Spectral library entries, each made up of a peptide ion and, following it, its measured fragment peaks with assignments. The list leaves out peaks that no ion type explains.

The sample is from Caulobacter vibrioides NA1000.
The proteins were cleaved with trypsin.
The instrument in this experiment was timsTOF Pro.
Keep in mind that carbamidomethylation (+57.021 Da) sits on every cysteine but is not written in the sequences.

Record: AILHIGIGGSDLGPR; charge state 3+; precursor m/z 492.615
(442.28 | 100) "y4"
(758.38 | 87) "y8"
(329.19 | 83) "y3"
(605.38 | 78) "b6"
(557.30 | 71) "y5"
(435.27 | 37) "b4"
(548.36 | 23) "b5"
(928.49 | 23) "y10"
(701.36 | 22) "y7"
(251.15 | 22) "LH internal"
(364.23 | 21) "ILH internal"
(646.36 | 20) "y13²⁺"
(644.33 | 20) "y6"
(1034.56 | 19) "b11"
(407.27 | 18) "a4"
(690.47 | 15) "a7"
(718.46 | 15) "b7"
(1178.64 | 15) "y12"
(740.37 | 14) "y8-H2O"
(577.38 | 11) "a6"
(832.50 | 11) "b9"
(272.17 | 11) "y2"
(871.46 | 10) "y9"
(1041.57 | 9) "y11"
(520.36 | 9) "a5"
(308.17 | 8) "HIG internal"
(775.49 | 7) "b8"
(683.35 | 7) "y7-H2O"
(317.11 | 6) "GGSD internal"
(540.28 | 6) "y5-NH3"
(1023.56 | 6) "y11-H2O"
(255.14 | 5) "y2-NH3"
(910.48 | 5) "y10-H2O"
(626.33 | 5) "y6-H2O"
(580.81 | 4) "y12-H2O²⁺"
(919.54 | 4) "b10"
(539.30 | 4) "y5-H2O"
(313.67 | 4) "y6-H2O²⁺"
(637.35 | 4) "y13-H2O²⁺"
(311.18 | 3) "y3-H2O"
Conf.: 99%